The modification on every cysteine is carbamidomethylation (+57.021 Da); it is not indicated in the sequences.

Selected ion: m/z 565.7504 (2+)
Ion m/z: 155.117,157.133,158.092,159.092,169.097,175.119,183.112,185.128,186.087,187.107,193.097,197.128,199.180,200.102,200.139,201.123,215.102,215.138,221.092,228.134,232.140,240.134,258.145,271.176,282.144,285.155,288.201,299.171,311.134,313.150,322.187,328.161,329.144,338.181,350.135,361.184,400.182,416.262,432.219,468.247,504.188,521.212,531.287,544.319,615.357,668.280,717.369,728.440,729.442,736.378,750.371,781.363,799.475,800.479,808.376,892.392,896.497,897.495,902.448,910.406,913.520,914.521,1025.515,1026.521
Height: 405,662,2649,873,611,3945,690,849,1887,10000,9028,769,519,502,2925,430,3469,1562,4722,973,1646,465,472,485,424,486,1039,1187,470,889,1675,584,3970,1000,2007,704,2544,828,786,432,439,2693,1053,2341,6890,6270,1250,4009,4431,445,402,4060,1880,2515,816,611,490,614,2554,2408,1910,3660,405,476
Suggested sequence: GYEIFCEGR
Assignment confidence: 99%
Modifications: only the fixed ones
Theoretical neutral mass: 1129.4862 Da
Precursor error: +0.0 ppm
Cleavages seen: 7 of 8
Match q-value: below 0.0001
Protein: Aminomethyl transferase family protein (SPO1579, Q5LT35)
Annotation:
y1 175.119
y2 232.140
y3 361.184
y4 521.212
y5 668.280
y6 781.363
y7 910.406
b2 221.092
b3 350.135
y1-NH3 158.092
y4-NH3 504.188
y7-H2O 892.392
a2 193.097
Looks chimeric with: DVNALAQQLR (2+, m/z 564.31): b2 215.102, y2 288.201, b3 329.144, b4 400.182, y3 416.262, y4 544.319, y5 615.357, y6 728.440, y7 799.475, y8 913.520

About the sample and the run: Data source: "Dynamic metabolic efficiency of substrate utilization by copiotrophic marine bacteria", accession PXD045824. The study's record names Alteromonas macleodii and Ruegeria pomeroyi DSS-3. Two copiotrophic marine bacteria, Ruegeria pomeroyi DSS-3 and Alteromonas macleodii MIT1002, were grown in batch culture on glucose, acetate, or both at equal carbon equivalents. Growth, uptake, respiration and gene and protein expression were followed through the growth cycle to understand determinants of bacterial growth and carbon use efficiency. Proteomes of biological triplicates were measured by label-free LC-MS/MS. The sample: strain: DSS-3; material: cells; medium: acetate. The protein sample was treated with trypsin for digestion. The mass spectrometer used for acquisition was Orbitrap Fusion.